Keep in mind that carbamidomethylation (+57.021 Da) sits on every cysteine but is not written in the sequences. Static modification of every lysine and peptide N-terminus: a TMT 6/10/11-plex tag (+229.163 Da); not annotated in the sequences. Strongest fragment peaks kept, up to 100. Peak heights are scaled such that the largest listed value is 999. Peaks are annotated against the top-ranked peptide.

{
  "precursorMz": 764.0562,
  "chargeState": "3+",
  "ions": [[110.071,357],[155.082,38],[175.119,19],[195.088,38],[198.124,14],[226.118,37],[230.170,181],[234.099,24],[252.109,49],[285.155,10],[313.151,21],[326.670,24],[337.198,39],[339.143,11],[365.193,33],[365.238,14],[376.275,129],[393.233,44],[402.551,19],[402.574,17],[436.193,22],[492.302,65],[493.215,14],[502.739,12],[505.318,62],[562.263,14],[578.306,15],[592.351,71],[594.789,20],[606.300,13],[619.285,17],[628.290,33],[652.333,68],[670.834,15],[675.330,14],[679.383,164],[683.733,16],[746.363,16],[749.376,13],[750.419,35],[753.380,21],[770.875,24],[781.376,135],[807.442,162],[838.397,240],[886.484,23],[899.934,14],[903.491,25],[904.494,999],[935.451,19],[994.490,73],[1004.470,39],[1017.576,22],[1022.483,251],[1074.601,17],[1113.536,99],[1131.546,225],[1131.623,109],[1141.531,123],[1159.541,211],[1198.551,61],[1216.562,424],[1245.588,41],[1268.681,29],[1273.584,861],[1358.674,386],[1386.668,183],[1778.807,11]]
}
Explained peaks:
- 376.28: y1
- 505.32: y2
- 592.35: y3
- 679.38: y4
- 750.42: y5
- 807.44: y6
- 904.49: y7
- 1017.58: y8
- 1074.60: y9
- 1131.62: y10
- 1268.68: y11
- 899.93: y16++
- 393.23: b1
- 492.30: b2
- 652.33: b3
- 781.38: b4
- 838.40: b5
- 935.45: b6
- 1022.48: b7
- 1159.54: b8
- 1216.56: b9
- 1273.58: b10
- 1386.67: b11
- 770.88: b13++
- 886.48: y7-H2O
- 1004.47: b7-H2O
- 1141.53: b8-H2O
- 1198.55: b9-H2O
- 628.29: b10-H2O++
- 365.24: a1
- 753.38: a4
- 994.49: a7
- 1131.55: a8
- 1245.59: a10
- 1358.67: a11
- 155.08: internal GP
- 195.09: internal HG
- 226.12: internal PGA
- 252.11: internal HGG
- 313.15: internal PGAS
- 339.14: internal SHGG
- 365.19: internal HGGL
- 436.19: internal PSHGG
- 110.07: immonium H
- 230.17: cleaved tag
Interpretation: YVCEGPSHGGLPGASSEK
Match confidence: confident, 99%
Alternatives: none found
Explained intensity: 93%
Cleavages seen: 17 of 17
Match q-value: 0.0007
Protein: Nuclear factor NF-kappa-B p105 subunit (NFKB1, P19838)
Residues: 59-76
Species: Homo sapiens
Precursor neutral mass: 2289.147 Da

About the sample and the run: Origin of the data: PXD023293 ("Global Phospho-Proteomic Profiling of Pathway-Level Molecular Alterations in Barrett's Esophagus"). The sample derives from Homo sapiens. Sample conditions: material: esophageal biopsy; multiplexed: Barrett's esophagus, paired adjacent normal and non-Barrett's control biopsies. Digest: trypsin. Instrument of acquisition: Q Exactive HF-X. The peak lists were processed by MaxQuant, which moves fragments of known charge to their 1+ m/z.